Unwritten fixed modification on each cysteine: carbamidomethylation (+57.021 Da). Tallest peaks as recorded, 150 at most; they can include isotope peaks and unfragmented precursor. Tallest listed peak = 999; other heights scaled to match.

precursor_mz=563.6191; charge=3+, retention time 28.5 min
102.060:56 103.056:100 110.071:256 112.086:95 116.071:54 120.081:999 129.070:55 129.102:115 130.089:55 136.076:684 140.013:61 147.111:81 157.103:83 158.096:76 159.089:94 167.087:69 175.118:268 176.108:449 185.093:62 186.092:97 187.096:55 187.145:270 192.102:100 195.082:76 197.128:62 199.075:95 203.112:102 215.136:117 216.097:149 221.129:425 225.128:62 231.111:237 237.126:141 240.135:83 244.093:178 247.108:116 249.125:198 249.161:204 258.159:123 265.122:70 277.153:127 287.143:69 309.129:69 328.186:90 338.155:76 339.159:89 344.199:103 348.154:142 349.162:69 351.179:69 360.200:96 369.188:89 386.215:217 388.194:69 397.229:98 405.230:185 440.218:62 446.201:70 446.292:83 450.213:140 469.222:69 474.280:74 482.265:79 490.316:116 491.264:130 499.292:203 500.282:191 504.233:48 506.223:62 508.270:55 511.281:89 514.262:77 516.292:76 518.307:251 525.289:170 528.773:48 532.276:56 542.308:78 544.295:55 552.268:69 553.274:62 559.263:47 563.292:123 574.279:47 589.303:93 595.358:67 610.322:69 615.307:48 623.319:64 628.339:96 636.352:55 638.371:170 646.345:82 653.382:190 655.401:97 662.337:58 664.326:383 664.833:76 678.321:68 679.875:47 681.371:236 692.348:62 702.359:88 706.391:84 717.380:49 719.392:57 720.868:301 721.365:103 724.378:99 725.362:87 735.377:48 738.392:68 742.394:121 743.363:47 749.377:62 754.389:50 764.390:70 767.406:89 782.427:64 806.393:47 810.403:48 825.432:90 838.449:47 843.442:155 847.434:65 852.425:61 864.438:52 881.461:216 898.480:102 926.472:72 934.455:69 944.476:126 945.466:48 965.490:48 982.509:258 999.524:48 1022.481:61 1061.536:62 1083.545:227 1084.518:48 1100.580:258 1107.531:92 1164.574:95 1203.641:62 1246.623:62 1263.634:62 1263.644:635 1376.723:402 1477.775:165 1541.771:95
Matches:
1. FTIYTTNELQM(+15.99)RR - 99%
Elemental formula: C73H117N21O23S | Theoretical neutral mass: 1687.8352 Da | Mass error: +0.2 ppm | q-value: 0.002 | Source protein: Sperm acrosome associated 1 (SPACA1, G1T4H1) | Residues: 202-214 | Species: Oryctolagus cuniculus
Identified fragments:
| m/z | ion |
|---|---|
| 120.081 | imm(F) |
| 136.076 | imm(Y) |
| 1263.644 | y10-CH4SO |
| 221.129 | a2 |
| 1376.723 | y11-CH4SO |
| 664.326 | y10++ |
| 720.868 | y11++ |
| 175.118 | y1 |
| 1100.580 | y9-CH4SO |
| 231.111 | b2-H2O |
| 1083.545 | b9 |
| 249.125 | b2 |
| 1477.775 | y12-CH4SO |
| 944.476 | y7-H2O |
| 721.365 | y11++ 13C |
| 344.199 | b3-H2O |
| 898.480 | y7-CH4SO |
| 655.401 | y5-CH4SO |
| 360.200 | y5++ |
| 1164.574 | y9 |
| 1541.771 | y12 |
| 112.086 | imm(R-NH3) |
| 702.359 | y5-NH3 |
| 664.833 | y10++ 13C |
| 719.392 | y5 |
| 532.276 | y8++ |
| 945.466 | y7-NH3 |
| 574.279 | y9-NH3++ |

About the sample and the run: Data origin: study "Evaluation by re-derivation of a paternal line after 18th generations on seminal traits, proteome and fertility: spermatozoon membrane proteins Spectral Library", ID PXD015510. Sample species: Oryctolagus cuniculus cuniculus. Pooled sperm membrane protein extracts resolved by 1D SDS-PAGE, 5 gel slices in-gel trypsin digested; nanoLC C18 30-min gradient on TripleTOF 5600, data-dependent acquisition for SWATH spectral library. enzyme=trypsin. Instrument: TripleTOF 5600.